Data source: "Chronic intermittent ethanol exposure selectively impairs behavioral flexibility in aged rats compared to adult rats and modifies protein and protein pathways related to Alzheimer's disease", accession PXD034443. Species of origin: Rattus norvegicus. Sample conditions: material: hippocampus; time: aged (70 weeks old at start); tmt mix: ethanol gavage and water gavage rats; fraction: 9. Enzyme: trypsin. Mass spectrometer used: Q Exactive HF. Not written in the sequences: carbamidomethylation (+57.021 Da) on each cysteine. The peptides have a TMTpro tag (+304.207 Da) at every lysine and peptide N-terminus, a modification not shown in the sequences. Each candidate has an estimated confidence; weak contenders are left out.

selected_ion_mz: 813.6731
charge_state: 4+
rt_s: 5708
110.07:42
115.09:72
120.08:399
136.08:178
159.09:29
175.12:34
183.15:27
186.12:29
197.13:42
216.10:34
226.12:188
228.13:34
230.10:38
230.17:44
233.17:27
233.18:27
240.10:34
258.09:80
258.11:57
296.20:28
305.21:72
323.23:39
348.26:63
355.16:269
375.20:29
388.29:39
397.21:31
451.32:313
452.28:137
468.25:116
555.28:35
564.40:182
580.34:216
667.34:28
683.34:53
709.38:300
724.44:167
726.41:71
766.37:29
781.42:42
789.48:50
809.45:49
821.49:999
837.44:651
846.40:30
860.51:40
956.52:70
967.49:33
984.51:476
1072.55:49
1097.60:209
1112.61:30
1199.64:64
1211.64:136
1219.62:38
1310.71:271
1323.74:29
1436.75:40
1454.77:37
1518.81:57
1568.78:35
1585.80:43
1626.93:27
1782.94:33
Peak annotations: 451.32 [y1 +K] | 564.40 [y2 +L] | 724.44 [y3 +C] | 821.49 [y4 +P] | 1112.61 [y6 +QY] | 1199.64 [y7 +S] | 452.28 [b1 +F] | 580.34 [b2 +Q] | 709.38 [b3 +E] | 837.44 [b4 +Q] | 984.51 [b5 +F] | 1097.60 [b6 +L] | 1211.64 [b7 +N] | 1310.71 [b8 +V] | 1454.77 [b10 +SG] | 1585.80 [b11 +M] | 967.49 [b5-NH3] | 1436.75 [b10-H2O] | 1568.78 [b11-NH3] | 809.45 [a4] | 956.52 [a5] | 216.10 [int SQ] | 226.12 [int PQ] | 228.13 [int LN] | 230.10 [int PC-CO] | 240.10 [int QE-H2O] | 258.09 [int PC] | 258.11 [int QE] | 355.16 [int PQE] | 375.20 [int FLN] | 468.25 [int PQEL] | 555.28 [int PQELS] | 683.34 [int PQELSQ] | 120.08 [F immonium] | 136.08 [Y immonium] | 305.21 [cleaved tag]
Rank 1: FQEQFLNVSGMPQELSQYPCLK - secure
Molecular formula: C134[13C]14H229N31[15N]4O42S2
Precursor error: -0.6 ppm
Explained intensity: 85%
Bonds covered: 16 of 21
From protein: Ral GTPase-activating protein subunit beta (Ralgapb, P86410)
Location: 308-329
Neutral mass: 3250.663 Da